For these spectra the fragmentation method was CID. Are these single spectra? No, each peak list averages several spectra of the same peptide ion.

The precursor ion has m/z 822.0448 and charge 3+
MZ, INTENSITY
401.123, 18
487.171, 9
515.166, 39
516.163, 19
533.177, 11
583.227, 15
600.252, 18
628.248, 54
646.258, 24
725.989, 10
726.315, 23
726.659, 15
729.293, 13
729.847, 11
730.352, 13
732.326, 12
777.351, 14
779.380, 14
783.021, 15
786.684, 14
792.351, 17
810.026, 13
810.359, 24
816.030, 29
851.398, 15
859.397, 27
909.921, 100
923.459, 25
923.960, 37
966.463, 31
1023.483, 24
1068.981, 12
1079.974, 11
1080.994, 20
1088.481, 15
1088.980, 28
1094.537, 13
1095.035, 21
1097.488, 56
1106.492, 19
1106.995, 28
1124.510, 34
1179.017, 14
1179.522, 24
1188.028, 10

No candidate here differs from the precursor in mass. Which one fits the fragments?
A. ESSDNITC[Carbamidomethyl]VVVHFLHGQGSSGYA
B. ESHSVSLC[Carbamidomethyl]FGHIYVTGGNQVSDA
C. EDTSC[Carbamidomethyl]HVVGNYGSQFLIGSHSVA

ESSDNITC[Carbamidomethyl]VVVHFLHGQGSSGYA (A).

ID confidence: 99%
Peaks accounted for: 729.847 y14^2; 779.380 y15^2; 859.397 y16^2; 909.921 y17^2; 966.463 y18^2; 1023.483 y19^2; 1080.994 y20^2; 1124.510 y21^2; 533.177 b5; 646.258 b6; 1106.492 b21^2; 1188.028 b22^2; 401.123 b4-H2O; 515.166 b5-H2O; 628.248 b6-H2O; 729.293 b7-H2O; 1068.981 b20-H2O^2; 1097.488 b21-H2O^2; 1179.017 b22-H2O^2; 816.030 precursor-H2O^3; 516.163 b5-H2O isotope; 730.352 y14^2 isotope; 1106.995 b21^2 isotope; 1179.522 b22-H2O^2 isotope